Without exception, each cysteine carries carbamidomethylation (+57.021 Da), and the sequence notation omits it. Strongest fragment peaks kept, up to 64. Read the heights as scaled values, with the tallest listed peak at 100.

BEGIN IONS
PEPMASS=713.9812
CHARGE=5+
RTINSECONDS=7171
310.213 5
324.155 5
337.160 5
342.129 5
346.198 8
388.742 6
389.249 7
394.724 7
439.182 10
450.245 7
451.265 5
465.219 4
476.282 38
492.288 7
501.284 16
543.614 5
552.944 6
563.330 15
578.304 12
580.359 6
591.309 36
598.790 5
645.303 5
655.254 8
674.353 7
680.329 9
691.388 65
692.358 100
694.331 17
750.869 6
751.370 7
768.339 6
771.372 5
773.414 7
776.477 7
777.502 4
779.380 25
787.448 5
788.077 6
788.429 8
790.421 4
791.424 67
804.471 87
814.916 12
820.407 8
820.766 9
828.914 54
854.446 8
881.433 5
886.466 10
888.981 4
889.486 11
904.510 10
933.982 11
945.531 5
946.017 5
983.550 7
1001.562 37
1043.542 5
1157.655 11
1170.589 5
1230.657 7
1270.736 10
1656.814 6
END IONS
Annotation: no ion series assigned
Best match: none found
Measured neutral mass: 3564.870 Da

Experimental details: Sample: Mus musculus. The sample: genotype: wild type. The digest was prepared with trypsin. Fragment spectra were generated by HCD and measured on Q Exactive Plus.